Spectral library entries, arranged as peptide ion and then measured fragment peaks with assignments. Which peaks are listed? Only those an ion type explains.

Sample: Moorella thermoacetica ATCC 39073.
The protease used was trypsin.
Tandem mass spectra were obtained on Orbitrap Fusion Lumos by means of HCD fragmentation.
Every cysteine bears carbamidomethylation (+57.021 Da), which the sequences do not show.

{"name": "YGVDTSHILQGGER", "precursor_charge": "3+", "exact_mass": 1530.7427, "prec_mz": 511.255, "mz": [110.072, 129.103, 136.076, 157.097, 175.119, 193.097, 215.103, 221.092, 223.156, 225.098, 251.150, 272.124, 326.146, 338.183, 418.205, 441.173, 455.249, 498.766, 528.253, 529.238, 546.264, 549.289, 597.798, 598.292, 606.802, 607.304, 656.337, 656.839, 659.348, 675.843, 676.341, 684.848, 685.349, 760.325, 772.432, 909.492, 996.522, 1097.568, 1212.606], "intensity": [0.04, 0.07, 1.00, 0.04, 0.13, 0.09, 0.04, 0.20, 0.02, 0.04, 0.03, 0.04, 0.05, 0.03, 0.18, 0.08, 0.13, 0.07, 0.02, 0.05, 0.25, 0.09, 0.03, 0.06, 0.20, 0.22, 0.10, 0.11, 0.52, 0.03, 0.05, 0.27, 0.36, 0.02, 0.34, 0.14, 0.08, 0.03, 0.03], "assignment": ["immonium H", "internal GV-CO", "immonium Y", "internal GV", "y1", "a2", "internal VD", "b2", "internal HI-CO", "internal SH", "internal HI", "internal GVD", "internal TSH", "internal SHI", "y4", "internal DTSH", "y8²⁺", "y9²⁺", "y5-H2O", "y5-NH3", "y5", "y10²⁺", "y11-H2O²⁺", "y11-NH3²⁺", "y11²⁺", "y11²⁺ iso1", "y12²⁺", "y12²⁺ iso1", "y6", "y13-H2O²⁺", "y13-NH3²⁺", "y13²⁺", "y13²⁺ iso1", "b7", "y7", "y8", "y9", "y10", "y11"]}
Reliability: 0.99

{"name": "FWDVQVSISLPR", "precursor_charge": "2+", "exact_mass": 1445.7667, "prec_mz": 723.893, "mz": [120.081, 159.093, 173.130, 175.119, 183.151, 201.124, 211.145, 228.135, 255.148, 272.173, 302.117, 306.159, 334.156, 385.259, 449.182, 472.292, 672.406, 771.478, 882.510, 899.532, 998.600, 1113.630], "intensity": [0.87, 0.19, 0.13, 0.36, 0.17, 0.24, 0.12, 0.16, 0.12, 0.23, 0.13, 0.41, 0.37, 0.20, 0.57, 0.16, 0.70, 0.50, 0.13, 0.86, 0.41, 1.00], "assignment": ["immonium F", "immonium W", "internal SI-CO", "y1", "internal LP-CO", "internal SI", "internal LP", "internal VQ", "y2-NH3", "y2", "internal WD", "a2", "b2", "y3", "b3", "y4", "y6", "y7", "y8-NH3", "y8", "y9", "y10"]}
Reliability: 0.99

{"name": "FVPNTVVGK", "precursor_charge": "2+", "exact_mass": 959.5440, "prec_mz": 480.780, "mz": [120.081, 129.103, 130.087, 147.113, 186.124, 204.134, 212.103, 216.099, 219.149, 247.142, 295.140, 303.203, 311.172, 313.151, 315.166, 348.706, 349.198, 357.711, 402.271, 412.220, 503.319, 511.288, 600.337, 617.362, 696.407, 714.415], "intensity": [0.47, 0.09, 0.03, 0.05, 0.03, 0.13, 0.11, 0.03, 0.90, 0.10, 0.07, 0.15, 0.05, 0.18, 0.03, 0.07, 0.13, 0.59, 0.06, 0.24, 0.16, 0.15, 0.04, 0.23, 0.04, 1.00], "assignment": ["immonium F", "y1-H2O", "y1-NH3", "y1", "y2-H2O", "y2", "internal PN", "internal NT", "a2", "b2", "internal PNT-H2O", "y3", "internal VPN", "internal PNT", "internal NTV", "y7-H2O²⁺", "y7-NH3²⁺", "y7²⁺", "y4", "internal VPNT", "y5", "internal PNTVV", "y6-NH3", "y6", "y7-H2O", "y7"]}
Reliability: 0.99

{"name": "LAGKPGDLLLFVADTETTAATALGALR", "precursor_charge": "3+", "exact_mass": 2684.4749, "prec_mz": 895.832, "mz": [120.081, 175.120, 186.124, 219.150, 242.150, 247.144, 257.161, 261.160, 270.109, 288.119, 370.246, 383.193, 416.262, 433.265, 489.803, 496.278, 529.347, 600.384, 609.362, 639.345, 701.431, 752.433, 756.431, 772.469, 843.507, 865.517, 926.539, 944.553, 978.602, 1045.602, 1125.667, 1174.647, 1224.734, 1275.696, 1372.715, 1390.718, 1443.739, 1461.758], "intensity": [0.41, 0.24, 0.35, 0.15, 0.09, 0.10, 0.12, 0.09, 0.21, 0.09, 0.12, 0.18, 0.41, 0.09, 0.13, 0.23, 0.28, 0.38, 0.26, 0.09, 0.71, 0.28, 0.21, 1.00, 0.86, 0.61, 0.09, 0.73, 0.58, 0.82, 0.38, 0.35, 0.15, 0.28, 0.11, 0.30, 0.13, 0.32], "assignment": ["immonium F", "y1", "internal GK", "internal FV-CO", "b3", "internal FV", "internal AGK", "internal LF", "internal PGD", "internal ADT", "b4", "internal PGDL", "y4", "b9²⁺", "b10²⁺", "internal PGDLL", "y5", "y6", "internal PGDLLL", "b7", "y7", "b8", "b15²⁺", "y8", "y9", "b9", "y10-H2O", "y10", "b10", "y11", "b11", "y12", "b12", "y13", "y14-H2O", "y14", "y15-H2O", "y15"]}
Reliability: 0.99

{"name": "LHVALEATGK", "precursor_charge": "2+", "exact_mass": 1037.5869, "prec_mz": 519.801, "mz": [110.072, 129.103, 130.087, 147.113, 204.134, 223.156, 251.150, 305.182, 350.219, 376.220, 463.259, 505.263, 618.346, 689.383, 788.452], "intensity": [0.22, 0.42, 0.14, 0.35, 0.16, 0.24, 1.00, 0.20, 0.28, 0.18, 0.58, 0.12, 0.14, 0.58, 0.76], "assignment": ["immonium H", "y1-H2O", "y1-NH3", "y1", "y2", "a2", "b2", "y3", "b3", "y4", "y9²⁺", "y5", "y6", "y7", "y8"]}
Reliability: 0.99